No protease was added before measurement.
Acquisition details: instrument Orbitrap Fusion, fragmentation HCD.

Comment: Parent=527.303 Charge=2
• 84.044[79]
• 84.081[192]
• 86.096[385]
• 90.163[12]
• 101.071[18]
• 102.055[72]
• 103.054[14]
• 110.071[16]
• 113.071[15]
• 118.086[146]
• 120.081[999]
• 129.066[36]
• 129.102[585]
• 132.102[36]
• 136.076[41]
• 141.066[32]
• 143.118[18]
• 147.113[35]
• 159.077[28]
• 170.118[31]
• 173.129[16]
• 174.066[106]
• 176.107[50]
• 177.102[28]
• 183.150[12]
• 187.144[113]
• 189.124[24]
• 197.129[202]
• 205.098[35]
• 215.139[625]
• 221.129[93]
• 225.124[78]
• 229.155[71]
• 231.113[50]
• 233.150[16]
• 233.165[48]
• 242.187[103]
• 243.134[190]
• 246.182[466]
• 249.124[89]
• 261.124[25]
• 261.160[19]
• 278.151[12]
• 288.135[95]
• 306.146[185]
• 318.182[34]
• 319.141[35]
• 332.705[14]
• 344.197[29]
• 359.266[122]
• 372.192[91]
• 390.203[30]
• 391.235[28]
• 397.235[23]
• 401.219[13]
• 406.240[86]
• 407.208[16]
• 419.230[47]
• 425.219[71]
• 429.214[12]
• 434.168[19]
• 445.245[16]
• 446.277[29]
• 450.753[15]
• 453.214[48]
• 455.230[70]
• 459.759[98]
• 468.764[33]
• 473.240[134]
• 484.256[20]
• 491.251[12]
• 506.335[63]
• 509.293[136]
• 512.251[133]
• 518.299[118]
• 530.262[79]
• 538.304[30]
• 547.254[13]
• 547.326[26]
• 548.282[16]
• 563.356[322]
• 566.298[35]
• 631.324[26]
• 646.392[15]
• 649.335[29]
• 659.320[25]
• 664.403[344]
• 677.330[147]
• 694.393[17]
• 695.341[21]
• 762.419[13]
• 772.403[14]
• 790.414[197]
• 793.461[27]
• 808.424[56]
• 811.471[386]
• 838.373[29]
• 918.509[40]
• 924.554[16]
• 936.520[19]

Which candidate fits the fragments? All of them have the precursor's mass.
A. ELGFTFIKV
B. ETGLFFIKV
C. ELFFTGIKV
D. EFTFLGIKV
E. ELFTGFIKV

E.

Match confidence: confident
Matched peaks: 120.081 [Imm-F], 215.139 [a2], 246.182 [y2], 811.471 [y7], 86.096 [Imm-L/I], 664.403 [y6], 563.356 [y5], 790.414 [b7-H2O], 84.081 [Imm-K-NH3], 243.134 [b2], 306.146 [internal FTG], 677.330 [b6-H2O], 118.086 [y1], 473.240 [b4-H2O], 359.266 [y3], 518.299 [parent-H2O^2+], 242.187 [internal IK], 459.759 [b8-H2O^2+], 288.135 [internal FTG-H2O], 221.129 [internal FT-CO], 372.192 [b3-H2O], 249.124 [internal FT], 406.240 [y7^2+], 84.044 [Imm-E-H2O], 530.262 [b5-H2O], 225.124 [b2-H2O], 102.055 [a1], 229.155 [y2-NH3], 506.335 [y4], 808.424 [b7], 231.113 [internal FT-H2O], 233.165 [internal LF-CO], 453.214 [internal FTGF], 419.230 [internal LFTG], 918.509 [b8-H2O], 205.098 [internal GF], 318.182 [internal GFI], 468.764 [b8^2+], 141.066 [internal TG-H2O], 390.203 [b3], 446.277 [internal GFIK], 177.102 [internal GF-CO], 159.077 [internal TG], 793.461 [y7-H2O], 397.235 [y7-H2O^2+], 695.341 [b6], 261.160 [internal LF], 936.520 [b8], 924.554 [y8], 646.392 [y6-H2O], 332.705 [y6^2+], 491.251 [b4]